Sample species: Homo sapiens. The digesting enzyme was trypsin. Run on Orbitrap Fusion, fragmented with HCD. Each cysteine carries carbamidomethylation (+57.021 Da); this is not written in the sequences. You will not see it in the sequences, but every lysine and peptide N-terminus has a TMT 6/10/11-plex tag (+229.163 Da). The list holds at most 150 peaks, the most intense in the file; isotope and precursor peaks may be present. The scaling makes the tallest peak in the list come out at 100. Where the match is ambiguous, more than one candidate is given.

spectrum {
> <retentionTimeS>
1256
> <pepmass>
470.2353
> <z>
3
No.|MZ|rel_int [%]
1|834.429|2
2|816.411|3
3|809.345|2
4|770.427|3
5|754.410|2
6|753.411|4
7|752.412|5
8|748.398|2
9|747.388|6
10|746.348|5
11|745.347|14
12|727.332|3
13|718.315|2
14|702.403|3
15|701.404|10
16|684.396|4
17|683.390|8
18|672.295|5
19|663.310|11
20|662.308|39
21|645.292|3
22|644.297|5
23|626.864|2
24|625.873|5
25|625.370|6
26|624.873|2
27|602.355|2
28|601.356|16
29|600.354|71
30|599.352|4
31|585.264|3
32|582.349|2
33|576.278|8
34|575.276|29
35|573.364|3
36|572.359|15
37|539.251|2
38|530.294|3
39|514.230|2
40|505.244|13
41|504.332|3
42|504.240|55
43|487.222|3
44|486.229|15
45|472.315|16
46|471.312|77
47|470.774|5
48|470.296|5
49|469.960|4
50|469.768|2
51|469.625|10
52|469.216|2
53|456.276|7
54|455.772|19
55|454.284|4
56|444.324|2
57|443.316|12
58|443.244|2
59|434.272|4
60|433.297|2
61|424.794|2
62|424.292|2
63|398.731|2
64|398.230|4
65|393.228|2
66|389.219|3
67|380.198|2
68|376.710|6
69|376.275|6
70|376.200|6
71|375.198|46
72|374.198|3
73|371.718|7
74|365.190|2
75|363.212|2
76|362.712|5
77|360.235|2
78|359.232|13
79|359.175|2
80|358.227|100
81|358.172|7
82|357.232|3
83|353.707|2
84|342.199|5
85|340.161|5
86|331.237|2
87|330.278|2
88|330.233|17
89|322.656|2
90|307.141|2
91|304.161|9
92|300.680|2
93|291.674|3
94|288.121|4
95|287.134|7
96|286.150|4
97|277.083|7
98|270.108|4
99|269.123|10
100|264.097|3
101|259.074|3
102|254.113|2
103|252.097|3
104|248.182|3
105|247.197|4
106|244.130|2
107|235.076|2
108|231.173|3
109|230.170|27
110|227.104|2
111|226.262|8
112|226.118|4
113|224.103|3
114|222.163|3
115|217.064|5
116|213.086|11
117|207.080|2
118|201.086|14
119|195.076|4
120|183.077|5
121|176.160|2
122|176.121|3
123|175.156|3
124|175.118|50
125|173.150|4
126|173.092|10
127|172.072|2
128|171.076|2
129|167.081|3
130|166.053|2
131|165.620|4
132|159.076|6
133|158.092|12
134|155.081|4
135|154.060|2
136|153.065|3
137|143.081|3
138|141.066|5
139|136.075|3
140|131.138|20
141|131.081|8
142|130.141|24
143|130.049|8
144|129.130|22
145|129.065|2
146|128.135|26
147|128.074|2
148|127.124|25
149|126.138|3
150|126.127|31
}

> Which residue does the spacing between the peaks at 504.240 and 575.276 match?
The interval measures 71.036 and matches alanine (A), residue mass 71.037.

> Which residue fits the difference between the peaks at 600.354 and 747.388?
It works out to 147.034, which fits methionine (M) with oxidation (residue mass 147.035).

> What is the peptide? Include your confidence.
* QLEM[Oxidation]SAEAER - 0.99

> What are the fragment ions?
358.227 (b1); 600.354 (b3); 504.240 (y4); 175.118 (y1); 375.198 (y3); 662.308 (y6); 126.127 (reporter); 575.276 (y5); 230.170 (whole tag); 128.135 (reporter); 127.124 (reporter); 130.141 (reporter); 129.130 (reporter); 131.138 (reporter); 330.233 (a1); 601.356 (b3 M+1); 572.359 (a3); 486.229 (y4-H2O); 745.347 (y7-CH4SO); 201.086 (internal AE); 359.232 (b1 M+1); 505.244 (y4 M+1); 158.092 (y1-NH3); 443.316 (a2); 663.310 (y6 M+1); 173.092 (internal AE-CO); 304.161 (y2); 683.390 (b4-CH4SO); 576.278 (y5 M+1); 131.081 (internal SA-CO); 358.172 (y3-NH3); 277.083 (internal EM[Oxidation]); 287.134 (y2-NH3); 376.200 (y3 M+1); 159.076 (internal SA); 747.388 (b4); 217.064 (internal M[Oxidation]S-H2O); 183.077 (internal AE-H2O); 644.297 (y6-H2O); 746.348 (y7-CH4SO M+1); 141.066 (internal SA-H2O); 288.121 (internal SAE); 454.284 (b2-NH3); 270.108 (internal SAE-H2O); 684.396 (b4-CH4SO M+1); 286.150 (y2-H2O); 176.121 (y1 M+1); 816.411 (b5-H2O); 770.427 (b5-CH4SO); 573.364 (a3 M+1); 231.173 (whole tag M+1); 259.074 (internal EM[Oxidation]-H2O); 602.355 (b3 M+2); 207.080 (internal M[Oxidation]S-CO); 235.076 (internal M[Oxidation]S); 360.235 (b1 M+2); 582.349 (b3-H2O); 809.345 (y7); 331.237 (a1 M+1); 359.175 (y3-NH3 M+1); 322.656 (y6-H2O++); 748.398 (b4 M+1)

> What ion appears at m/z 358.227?
Peak at m/z 358.227, assigned b1: the first residue (Q), charge 1+.

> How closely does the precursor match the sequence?
m/z (calc) = 470.2362; error = -1.9 ppm.